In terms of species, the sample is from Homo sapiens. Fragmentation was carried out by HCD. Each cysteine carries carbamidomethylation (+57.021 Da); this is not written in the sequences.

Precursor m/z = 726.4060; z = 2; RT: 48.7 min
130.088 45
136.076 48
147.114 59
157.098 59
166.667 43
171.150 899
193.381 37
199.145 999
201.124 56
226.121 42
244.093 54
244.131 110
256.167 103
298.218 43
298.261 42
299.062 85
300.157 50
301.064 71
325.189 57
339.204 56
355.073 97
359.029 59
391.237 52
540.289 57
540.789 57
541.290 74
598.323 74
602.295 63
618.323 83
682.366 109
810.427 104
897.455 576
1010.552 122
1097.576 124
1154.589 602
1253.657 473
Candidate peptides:
1. VVVGSLSQYQLMK	0.99
PTMs: none
Molecular formula: C65H110N16O19S
Theoretical neutral mass: 1450.7854 Da
Bond coverage: 9 of 12
Species: Homo sapiens
Order not fixed by the main ion series: Y9-Q10, L11-M12
Assignments:
147.114: y1
391.237: y3
682.366: y5
810.427: y6
897.455: y7
1010.552: y8
1097.576: y9
1154.589: y10
1253.657: y11
199.145: b2
298.218: b3
130.088: y1-17
540.289: y9-18^2
618.323: y11-18^2
171.150: a2
157.098: internal VG
201.124: internal SL
226.121: internal VGS-18
244.131: internal VGS
256.167: internal VVG
136.076: imm(Y)
540.789: y9-18^2 iso1
541.290: y9-18^2 iso2